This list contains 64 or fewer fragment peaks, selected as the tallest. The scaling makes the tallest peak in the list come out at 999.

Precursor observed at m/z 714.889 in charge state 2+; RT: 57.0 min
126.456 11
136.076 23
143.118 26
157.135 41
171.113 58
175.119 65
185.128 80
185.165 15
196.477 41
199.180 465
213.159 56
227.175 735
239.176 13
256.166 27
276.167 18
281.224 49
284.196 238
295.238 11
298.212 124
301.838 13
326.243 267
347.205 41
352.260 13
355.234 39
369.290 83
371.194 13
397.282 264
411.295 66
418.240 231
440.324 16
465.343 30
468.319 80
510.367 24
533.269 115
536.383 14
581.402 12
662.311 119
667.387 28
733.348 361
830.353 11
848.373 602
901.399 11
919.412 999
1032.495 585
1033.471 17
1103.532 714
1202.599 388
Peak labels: y1 (175.12), y2 (276.17), y3 (347.21), y4 (418.24), y5 (533.27), y6 (662.31), y7 (733.35), y8 (848.37), y9 (919.41), y10 (1032.50), y11 (1103.53), y12 (1202.60), b2 (227.18), b3 (326.24), b4 (397.28), b5 (510.37), b6 (581.40), y9-H2O (901.40), a2 (199.18), int VA-CO (143.12), int AL-CO (157.14), int VA (171.11), int AL (185.13), int LV-CO (185.17), int LV (213.16), int ALA (256.17), int LVA (284.20), int VALA (355.23), int ALAD (371.19)
Sequence: ILVALADAEDAATR [very high]
Monoisotopic mass: 1427.7620 Da | Backbone bonds with an ion: 12 of 13 | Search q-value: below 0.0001 | Protein match: UNC-45/Cro1/She4 central domain-containing protein (SMACR_08804, A0A8S8ZGG1) | Residues the ladder does not order: none

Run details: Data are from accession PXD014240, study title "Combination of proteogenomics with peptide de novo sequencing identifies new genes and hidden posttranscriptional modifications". The analysed material came from Sordaria macrospora. Experimental condition: strain: R19027 (wild type); genotype: wild type; genome: PRJNA391581; material: mycelium; time: 7 days; medium: BMM liquid medium; method: trypsin digestion, pH 8. The protein sample was treated with trypsin for digestion.